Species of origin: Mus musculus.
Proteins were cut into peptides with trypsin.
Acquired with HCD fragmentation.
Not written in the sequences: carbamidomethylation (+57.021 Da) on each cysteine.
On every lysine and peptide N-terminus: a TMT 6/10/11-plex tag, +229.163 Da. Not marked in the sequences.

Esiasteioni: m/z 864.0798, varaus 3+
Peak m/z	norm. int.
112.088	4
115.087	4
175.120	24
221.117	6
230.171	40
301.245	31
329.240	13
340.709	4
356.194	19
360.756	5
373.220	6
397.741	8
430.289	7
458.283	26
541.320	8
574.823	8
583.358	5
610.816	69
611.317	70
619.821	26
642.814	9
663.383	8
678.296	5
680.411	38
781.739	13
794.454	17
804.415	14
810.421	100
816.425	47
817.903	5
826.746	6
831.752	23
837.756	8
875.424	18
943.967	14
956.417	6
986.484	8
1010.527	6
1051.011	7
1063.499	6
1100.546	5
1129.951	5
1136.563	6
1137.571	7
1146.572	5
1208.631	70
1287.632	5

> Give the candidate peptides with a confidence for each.
VEM(+15.99)PRQNS(+79.97)DPTSENPPLPTR
Assignment confidence: secure

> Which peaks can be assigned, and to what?
R-NH3 immonium 112.09; y1 175.12; cleaved tag 230.17; a1 301.25; b1 329.24; y6 2+ 340.71; y3-NH3 356.19; y3 373.22; a2 430.29; b2 458.28; b3-CH4SO 541.32; y5 583.36; b9-H3PO4 2+ 642.81; y6-NH3 663.38; y6 680.41; y7 794.45; y9 1010.53; y11 1208.63

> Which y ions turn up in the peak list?
y1, y3, y5, y6, y7, y9 and y11.